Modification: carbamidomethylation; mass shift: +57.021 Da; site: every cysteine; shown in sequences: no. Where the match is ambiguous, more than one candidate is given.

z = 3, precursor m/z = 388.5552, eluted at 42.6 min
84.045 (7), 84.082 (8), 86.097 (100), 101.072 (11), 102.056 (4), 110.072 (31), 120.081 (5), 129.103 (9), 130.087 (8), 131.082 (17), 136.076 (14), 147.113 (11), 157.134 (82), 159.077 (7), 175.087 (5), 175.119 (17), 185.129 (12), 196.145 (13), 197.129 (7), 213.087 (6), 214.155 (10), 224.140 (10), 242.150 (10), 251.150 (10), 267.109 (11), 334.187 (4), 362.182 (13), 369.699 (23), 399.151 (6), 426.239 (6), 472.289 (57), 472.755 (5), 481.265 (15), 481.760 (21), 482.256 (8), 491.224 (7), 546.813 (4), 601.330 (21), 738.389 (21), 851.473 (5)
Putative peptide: ALQLHEPSLR
Assignment confidence: 0.99
Modified residues: none; Formula: C51H86N16O15; Calculated monoisotopic mass: 1162.6459 Da; Precursor error: -1.8 ppm; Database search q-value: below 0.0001; From protein: Small ribosomal subunit protein uS9 (rpsI, A1B6B0); Location: 115-124; Organism: Paracoccus denitrificans; Residues the ladder does not order: P7-L9
Peaks accounted for:
84.045 7 imm(E-H2O)
84.082 8 ?
86.097 100 imm(L/I)
101.072 11 imm(Q)
102.056 4 imm(E)
110.072 31 imm(H)
120.081 5 ?
129.103 9 ?
130.087 8 ?
131.082 17 ?
136.076 14 ?
147.113 11 ?
157.134 82 a2
159.077 7 ?
175.087 5 ?
175.119 17 y1
185.129 12 b2
196.145 13 ?
197.129 7 ?
213.087 6 ?
214.155 10 internal-LQ-CO
224.140 10 ?
242.150 10 internal-LQ
251.150 10 internal-LH
267.109 11 internal-HE
334.187 4 ?
362.182 13 ?
369.699 23 y6++
399.151 6 ?
426.239 6 y7++
472.289 57 y4
472.755 5 ?
481.265 15 y8-H2O++
481.760 21 y8-NH3++
482.256 8 ?
491.224 7 ?
546.813 4 y9++
601.330 21 y5
738.389 21 y6
851.473 5 y7

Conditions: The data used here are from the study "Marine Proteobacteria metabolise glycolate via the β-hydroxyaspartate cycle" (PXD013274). Sample organism: Paracoccus denitrificans PD1222. The sample: strain: PD1222; material: cells; time: mid-exponential phase; extract: SDS lysate, tryptic peptides (SP3). The digesting enzyme was trypsin. Source instrument: Q Exactive.